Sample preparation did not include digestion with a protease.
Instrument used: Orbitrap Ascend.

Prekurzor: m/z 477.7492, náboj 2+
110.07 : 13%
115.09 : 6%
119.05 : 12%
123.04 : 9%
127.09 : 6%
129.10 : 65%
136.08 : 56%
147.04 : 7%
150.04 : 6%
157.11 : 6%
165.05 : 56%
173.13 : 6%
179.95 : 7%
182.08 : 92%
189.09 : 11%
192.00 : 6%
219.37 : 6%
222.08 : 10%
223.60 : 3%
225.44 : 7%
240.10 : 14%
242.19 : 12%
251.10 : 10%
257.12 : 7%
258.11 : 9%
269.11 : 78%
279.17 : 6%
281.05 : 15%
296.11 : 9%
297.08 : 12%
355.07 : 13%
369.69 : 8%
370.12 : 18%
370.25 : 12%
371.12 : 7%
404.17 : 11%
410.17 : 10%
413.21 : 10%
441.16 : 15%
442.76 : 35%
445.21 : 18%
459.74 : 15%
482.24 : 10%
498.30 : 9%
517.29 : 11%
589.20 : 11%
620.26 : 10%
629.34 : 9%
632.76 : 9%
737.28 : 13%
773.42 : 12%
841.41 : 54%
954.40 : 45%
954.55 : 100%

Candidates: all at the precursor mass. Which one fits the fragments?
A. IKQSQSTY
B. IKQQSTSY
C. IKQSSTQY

(B)

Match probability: 99%
What each peak is: 136.08 [immonium Y], 182.08 [y1], 242.19 [b2], 251.10 [y2-H2O], 269.11 [y2], 370.25 [b3], 445.21 [int(QQST)], 498.30 [b4], 773.42 [b7], 841.41 [y7]